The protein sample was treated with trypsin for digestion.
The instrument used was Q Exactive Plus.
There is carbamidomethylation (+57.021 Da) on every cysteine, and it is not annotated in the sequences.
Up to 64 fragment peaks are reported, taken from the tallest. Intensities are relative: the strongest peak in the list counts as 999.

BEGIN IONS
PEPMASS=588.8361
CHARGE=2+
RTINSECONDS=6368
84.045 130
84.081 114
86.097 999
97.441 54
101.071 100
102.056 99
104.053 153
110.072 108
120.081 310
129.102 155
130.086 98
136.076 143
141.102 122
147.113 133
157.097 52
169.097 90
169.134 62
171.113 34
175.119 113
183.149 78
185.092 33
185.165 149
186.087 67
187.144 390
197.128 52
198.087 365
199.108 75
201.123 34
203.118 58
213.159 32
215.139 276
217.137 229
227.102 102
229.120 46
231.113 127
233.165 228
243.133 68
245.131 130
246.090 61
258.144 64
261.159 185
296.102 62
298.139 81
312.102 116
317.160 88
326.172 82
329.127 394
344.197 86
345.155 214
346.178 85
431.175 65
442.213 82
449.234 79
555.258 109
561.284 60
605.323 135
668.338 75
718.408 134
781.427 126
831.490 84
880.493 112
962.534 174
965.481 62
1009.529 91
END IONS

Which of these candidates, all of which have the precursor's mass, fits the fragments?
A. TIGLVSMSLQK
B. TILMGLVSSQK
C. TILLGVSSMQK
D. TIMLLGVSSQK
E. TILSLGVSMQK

Option D. Matched b and y ions by option: 3 for A, 5 for B, 3 for C, 8 for D and 3 for E.

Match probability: 99%
Marked peaks: 86.097 L/I immonium | 187.144 a2 | 215.139 b2 | 962.534 y9 | 129.102 y1-18 | 104.053 M immonium | 605.323 y6 | 718.408 y7 | 147.113 y1 | 84.045 Q-17 immonium | 84.081 K-17 immonium | 101.071 Q immonium | 130.086 y1-17 | 346.178 b3 | 831.490 y8 | 449.234 y4 | 258.144 y2-17 | 197.128 b2-18